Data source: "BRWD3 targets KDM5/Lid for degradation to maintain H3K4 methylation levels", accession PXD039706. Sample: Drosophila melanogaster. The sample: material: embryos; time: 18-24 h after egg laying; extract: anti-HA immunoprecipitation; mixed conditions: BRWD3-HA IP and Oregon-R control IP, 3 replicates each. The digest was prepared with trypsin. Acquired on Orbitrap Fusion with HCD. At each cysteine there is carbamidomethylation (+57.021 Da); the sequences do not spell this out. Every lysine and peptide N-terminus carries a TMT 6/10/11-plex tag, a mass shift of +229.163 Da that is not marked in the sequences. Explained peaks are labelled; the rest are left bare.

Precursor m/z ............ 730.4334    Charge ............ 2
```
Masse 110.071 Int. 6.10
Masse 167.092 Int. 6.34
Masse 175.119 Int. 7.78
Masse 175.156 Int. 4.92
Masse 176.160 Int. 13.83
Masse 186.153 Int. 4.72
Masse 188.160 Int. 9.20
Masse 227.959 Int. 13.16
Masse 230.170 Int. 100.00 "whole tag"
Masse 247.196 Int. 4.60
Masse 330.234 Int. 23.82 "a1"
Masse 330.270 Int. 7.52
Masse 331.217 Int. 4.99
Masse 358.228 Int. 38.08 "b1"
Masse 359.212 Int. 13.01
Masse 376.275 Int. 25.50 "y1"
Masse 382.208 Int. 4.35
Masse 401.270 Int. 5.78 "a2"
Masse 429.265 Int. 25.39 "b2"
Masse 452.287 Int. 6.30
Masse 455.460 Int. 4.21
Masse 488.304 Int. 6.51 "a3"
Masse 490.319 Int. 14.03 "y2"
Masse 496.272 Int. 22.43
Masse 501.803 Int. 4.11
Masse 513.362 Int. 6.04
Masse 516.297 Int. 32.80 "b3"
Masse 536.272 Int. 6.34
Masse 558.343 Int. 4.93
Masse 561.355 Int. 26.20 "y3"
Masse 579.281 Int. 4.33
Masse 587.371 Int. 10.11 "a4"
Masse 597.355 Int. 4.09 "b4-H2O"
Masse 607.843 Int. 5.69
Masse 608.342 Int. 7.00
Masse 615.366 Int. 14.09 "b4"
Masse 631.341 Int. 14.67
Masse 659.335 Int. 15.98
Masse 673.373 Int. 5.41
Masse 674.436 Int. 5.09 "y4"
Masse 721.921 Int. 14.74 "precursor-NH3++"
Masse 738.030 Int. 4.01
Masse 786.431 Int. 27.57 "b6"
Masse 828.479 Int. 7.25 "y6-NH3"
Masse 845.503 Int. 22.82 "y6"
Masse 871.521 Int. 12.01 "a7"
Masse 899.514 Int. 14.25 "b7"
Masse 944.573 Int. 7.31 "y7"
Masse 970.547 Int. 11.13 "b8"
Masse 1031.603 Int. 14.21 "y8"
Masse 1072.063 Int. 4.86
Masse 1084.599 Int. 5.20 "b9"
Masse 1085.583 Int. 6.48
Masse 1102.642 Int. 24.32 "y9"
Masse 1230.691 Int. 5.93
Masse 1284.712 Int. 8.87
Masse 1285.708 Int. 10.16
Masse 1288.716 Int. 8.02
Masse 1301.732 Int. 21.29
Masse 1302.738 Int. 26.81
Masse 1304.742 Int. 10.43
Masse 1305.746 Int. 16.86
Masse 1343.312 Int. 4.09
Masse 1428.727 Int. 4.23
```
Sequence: QASVNGIANK
Estimated probability: 99%
PTMs: only the fixed ones
Molecular formula: C57[13C]8H112N16[15N]2O19
Monoisotopic mass: 1458.8560 Da
Bonds covered: 8 of 9
Measured neutral mass: 1458.852 Da